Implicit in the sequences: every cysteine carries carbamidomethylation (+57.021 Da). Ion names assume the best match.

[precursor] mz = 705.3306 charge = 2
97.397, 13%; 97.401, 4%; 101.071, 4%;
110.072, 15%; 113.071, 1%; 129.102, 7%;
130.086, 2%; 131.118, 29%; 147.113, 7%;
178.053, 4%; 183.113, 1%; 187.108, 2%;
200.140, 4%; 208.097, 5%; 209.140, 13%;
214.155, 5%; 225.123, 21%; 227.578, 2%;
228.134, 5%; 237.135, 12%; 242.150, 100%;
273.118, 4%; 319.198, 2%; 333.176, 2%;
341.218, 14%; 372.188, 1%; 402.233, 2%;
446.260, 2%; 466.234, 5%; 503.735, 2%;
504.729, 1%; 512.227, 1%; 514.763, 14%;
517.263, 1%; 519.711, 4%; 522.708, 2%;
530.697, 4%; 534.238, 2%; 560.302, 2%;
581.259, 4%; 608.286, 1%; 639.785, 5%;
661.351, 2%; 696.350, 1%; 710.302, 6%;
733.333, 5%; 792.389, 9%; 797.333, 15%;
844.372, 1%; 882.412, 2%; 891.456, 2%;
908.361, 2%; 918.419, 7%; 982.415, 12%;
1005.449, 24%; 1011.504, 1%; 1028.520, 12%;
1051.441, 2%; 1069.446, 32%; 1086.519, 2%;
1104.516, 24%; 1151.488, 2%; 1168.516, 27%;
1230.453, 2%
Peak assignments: {"147.113": "y1 +K", "319.198": "y3 +TA", "466.234": "y4 +M[Oxidation]", "581.259": "y5 +D", "710.302": "y6 +E", "797.333": "y7 +S", "982.415": "y9 +GQ", "1069.446": "y10 +S", "1168.516": "y11 +V", "242.150": "b2 +IQ", "341.218": "b3 +V", "129.102": "y1-H2O", "130.086": "y1-NH3", "200.140": "y2-H2O", "402.233": "y4-CH4SO", "517.263": "y5-CH4SO", "733.333": "y7-CH4SO", "908.361": "y8-NH3", "918.419": "y9-CH4SO", "1005.449": "y10-CH4SO", "1051.441": "y10-H2O", "1104.516": "y11-CH4SO", "1151.488": "y11-NH3", "639.785": "y12-H2O++", "225.123": "b2-NH3", "214.155": "a2", "187.108": "int(VS)", "228.134": "int(QV)", "273.118": "int(SGQ)", "372.188": "int(QVSG)", "101.071": "imm Q"}
Ranking:
1. IQVSGQSEDM[Oxidation]TAK | 99%
Modified residues: oxidation on M10; Calculated monoisotopic mass: 1408.6504 Da; Protein match: Plectin (PLEC, Q15149); Precursor neutral mass: 1408.647 Da; Residues whose order the peaks leave open: I1-Q2, G5-Q6, T11-A12

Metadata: The sample was sourced from Homo sapiens. The peptide ions were fragmented by HCD.